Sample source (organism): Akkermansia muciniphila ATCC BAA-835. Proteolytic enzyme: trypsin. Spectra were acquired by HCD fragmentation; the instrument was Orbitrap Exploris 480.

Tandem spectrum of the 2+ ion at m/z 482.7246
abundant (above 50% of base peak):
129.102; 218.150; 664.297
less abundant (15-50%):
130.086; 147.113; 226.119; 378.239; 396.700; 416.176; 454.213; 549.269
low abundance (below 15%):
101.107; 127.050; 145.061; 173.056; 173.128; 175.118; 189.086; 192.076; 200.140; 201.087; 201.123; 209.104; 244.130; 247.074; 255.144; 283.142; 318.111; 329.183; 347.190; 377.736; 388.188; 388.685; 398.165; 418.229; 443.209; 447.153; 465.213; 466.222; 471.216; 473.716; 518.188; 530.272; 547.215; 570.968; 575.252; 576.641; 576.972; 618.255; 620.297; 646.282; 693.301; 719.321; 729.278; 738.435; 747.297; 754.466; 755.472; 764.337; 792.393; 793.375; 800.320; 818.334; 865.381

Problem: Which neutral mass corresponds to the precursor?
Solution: Using (m/z − 1.00728) × 2, the mass is 963.435 Da.

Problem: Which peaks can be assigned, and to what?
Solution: 147.113 [y1 +K]; 218.150 [y2 +A]; 347.190 [y3 +E]; 418.229 [y4 +A]; 549.269 [y5 +M]; 664.297 [y6 +D]; 792.393 [y7 +K]; 396.700 [y7++]; 454.213 [y8++ +D]; 173.056 [b2 +GD]; 416.176 [b4 +KD]; 547.215 [b5 +M]; 618.255 [b6 +A]; 747.297 [b7 +E]; 818.334 [b8 +A]; 129.102 [y1-H2O]; 130.086 [y1-NH3]; 200.140 [y2-H2O]; 201.123 [y2-NH3]; 329.183 [y3-H2O]; 646.282 [y6-H2O]; 388.188 [y7-NH3++]; 283.142 [b3-H2O]; 398.165 [b4-H2O]; 800.320 [b8-H2O]; 145.061 [a2]; 473.716 [prec-H2O++]; 201.087 [internal AE]; 244.130 [internal DK]; 247.074 [internal DM]; 318.111 [internal DMA]; 447.153 [internal DMAE]; 101.107 [imm. K]

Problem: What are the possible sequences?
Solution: GDKDMAEAK
Confidence in the match: 0.99

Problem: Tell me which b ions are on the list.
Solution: b2, b4, b5, b6, b7 and b8.

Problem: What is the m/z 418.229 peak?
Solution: At m/z 418.229 the ion is y4, which denotes the last 4 residues (AEAK), charge 1+.